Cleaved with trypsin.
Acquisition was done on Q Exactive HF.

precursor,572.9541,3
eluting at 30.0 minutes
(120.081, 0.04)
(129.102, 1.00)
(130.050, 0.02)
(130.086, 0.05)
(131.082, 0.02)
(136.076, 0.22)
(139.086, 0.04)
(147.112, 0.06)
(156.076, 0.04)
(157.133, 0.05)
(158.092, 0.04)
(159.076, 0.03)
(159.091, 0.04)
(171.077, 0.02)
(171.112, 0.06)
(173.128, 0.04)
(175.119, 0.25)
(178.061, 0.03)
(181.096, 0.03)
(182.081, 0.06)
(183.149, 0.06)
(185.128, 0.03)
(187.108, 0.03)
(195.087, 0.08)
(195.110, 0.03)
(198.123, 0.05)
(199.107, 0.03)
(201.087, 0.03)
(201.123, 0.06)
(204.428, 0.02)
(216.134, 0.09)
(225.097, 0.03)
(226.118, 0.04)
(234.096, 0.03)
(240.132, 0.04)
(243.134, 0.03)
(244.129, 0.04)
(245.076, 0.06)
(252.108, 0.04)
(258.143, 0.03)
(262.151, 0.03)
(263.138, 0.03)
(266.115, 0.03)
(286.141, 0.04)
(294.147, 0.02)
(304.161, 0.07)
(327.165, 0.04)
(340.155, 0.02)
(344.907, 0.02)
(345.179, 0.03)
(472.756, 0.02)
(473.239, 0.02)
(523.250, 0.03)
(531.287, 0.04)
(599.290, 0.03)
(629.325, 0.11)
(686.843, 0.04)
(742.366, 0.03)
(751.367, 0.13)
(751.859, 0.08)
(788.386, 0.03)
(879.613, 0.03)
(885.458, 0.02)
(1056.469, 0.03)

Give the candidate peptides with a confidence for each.
SKEDLAERQENLER (0.99)

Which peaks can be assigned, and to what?
y1-NH3 (158.09) | y1 (175.12) | b2-H2O (198.12) | b2-NH3 (199.11) | b2 (216.13) | y2 (304.16) | b3-H2O (327.17) | b3 (345.18) | y4 (531.29) | y10^2 (629.33) | y11^2 (686.84) | y12-H2O^2 (742.37) | y12^2 (751.37) | y6 (788.39)

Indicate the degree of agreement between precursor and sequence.
Expected m/z 572.9552; deviation -2.0 ppm.